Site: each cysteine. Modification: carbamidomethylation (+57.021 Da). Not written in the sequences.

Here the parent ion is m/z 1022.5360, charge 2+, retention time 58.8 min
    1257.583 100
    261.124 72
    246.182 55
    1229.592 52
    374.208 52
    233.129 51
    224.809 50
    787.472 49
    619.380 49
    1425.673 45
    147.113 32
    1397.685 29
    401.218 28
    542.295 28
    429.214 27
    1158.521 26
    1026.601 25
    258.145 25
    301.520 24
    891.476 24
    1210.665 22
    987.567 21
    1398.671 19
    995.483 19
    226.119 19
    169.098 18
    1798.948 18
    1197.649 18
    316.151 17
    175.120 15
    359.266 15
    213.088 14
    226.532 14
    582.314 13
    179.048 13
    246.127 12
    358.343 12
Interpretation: FN[Deamidated]GRFGETFTVPAPYIVK (prob. 85%); alternatively something else (prob. 15%)
Modified residues: deamidation on N2
Formula: C98H142N22O26
Theoretical neutral mass: 2043.0466 Da
Error: +5.3 ppm
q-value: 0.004
Annotated peaks: 147.113 y1+; 246.182 y2+; 359.266 y3+; 374.208 internal-PYI; 429.214 internal-PAPY; 542.295 internal-PAPYI; 619.380 y5+; 787.472 y7+; 891.476 y16++; 1158.521 b10+; 1229.592 a11+; 1257.583 b11+; 1397.685 a13+; 1425.673 b13+

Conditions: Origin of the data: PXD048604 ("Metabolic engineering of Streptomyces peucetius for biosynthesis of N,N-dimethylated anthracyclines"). Sample species: Streptomyces peucetius subsp. caesius. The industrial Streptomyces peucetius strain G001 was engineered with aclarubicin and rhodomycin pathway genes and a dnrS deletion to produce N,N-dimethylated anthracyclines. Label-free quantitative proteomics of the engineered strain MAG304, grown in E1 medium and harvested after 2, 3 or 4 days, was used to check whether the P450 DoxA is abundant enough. Proteolysis: trypsin. Acquisition: HCD on Q Exactive HF.